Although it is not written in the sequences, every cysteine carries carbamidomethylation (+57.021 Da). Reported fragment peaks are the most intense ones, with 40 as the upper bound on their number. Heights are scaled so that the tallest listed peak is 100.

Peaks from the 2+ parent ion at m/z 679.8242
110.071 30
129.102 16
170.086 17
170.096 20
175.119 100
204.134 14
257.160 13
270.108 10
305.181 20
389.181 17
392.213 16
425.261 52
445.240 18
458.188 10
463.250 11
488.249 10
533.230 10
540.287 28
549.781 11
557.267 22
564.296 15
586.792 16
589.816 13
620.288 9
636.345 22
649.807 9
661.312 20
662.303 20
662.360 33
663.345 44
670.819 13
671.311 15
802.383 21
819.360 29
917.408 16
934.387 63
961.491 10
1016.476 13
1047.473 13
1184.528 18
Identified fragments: imm H at 110.07; y1 at 175.12; y3 at 425.26; y4 at 540.29; b5 at 557.27; y9++ at 586.79; precursor-H2O++ at 670.82; precursor-NH3++ at 671.31; y6 at 802.38; b7 at 819.36; y7 at 917.41; b8 at 934.39; y8 at 1016.48; b9 at 1047.47; b10 at 1184.53
Proposed peptides:
#1 GERVDFDDIHR (0.99)
Modified residues: none | Chemical formula: C57H87N19O20 | Calculated monoisotopic mass: 1357.6375 Da | Mass error: -2.7 ppm | Termini: one end was not made by the enzyme | Residues the ladder does not order: G1-E2, F6-D7

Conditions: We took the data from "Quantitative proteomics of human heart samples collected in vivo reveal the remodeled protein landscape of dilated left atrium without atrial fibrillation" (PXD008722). Biological source: Homo sapiens. Sample details: material: right atrium biopsy; clinical group: mitral valve regurgitation; fraction: 1. The proteins were cleaved with trypsin. Fragment spectra were generated by HCD and measured on Q Exactive.